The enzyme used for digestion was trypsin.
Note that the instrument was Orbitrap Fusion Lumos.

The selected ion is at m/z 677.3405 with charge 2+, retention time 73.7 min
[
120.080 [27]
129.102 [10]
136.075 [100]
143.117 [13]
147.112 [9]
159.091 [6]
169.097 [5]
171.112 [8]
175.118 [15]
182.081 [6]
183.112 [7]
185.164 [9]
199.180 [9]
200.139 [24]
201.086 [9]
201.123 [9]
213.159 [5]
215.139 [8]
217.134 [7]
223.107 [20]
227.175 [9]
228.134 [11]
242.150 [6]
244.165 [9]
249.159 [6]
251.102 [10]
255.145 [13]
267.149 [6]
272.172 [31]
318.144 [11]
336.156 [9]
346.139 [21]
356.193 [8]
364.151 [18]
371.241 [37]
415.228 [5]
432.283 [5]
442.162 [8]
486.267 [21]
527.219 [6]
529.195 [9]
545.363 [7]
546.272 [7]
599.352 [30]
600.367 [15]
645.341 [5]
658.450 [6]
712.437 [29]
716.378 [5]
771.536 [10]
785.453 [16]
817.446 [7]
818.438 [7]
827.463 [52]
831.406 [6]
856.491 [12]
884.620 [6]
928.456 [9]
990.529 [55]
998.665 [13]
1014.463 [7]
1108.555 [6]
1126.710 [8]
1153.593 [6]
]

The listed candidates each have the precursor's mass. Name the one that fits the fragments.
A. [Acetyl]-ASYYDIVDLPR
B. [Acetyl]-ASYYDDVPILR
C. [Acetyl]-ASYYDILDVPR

Answer: C
b and y ions matched to peaks: 10 for A, 8 for B and 12 for C.

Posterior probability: 99%
Peaks accounted for: 136.075 Y immonium | 175.118 y(1) | 199.180 IL-CO internal | 201.086 b(2) | 223.107 SY-CO internal | 227.175 IL internal | 251.102 SY internal | 255.145 y(2)-NH3 | 272.172 y(2) | 336.156 a(3) | 346.139 b(3)-H2O | 364.151 b(3) | 371.241 y(3) | 442.162 YYD internal | 486.267 y(4) | 527.219 b(4) | 529.195 SYYD internal | 599.352 y(5) | 712.437 y(6) | 827.463 y(7) | 990.529 y(8) | 1153.593 y(9)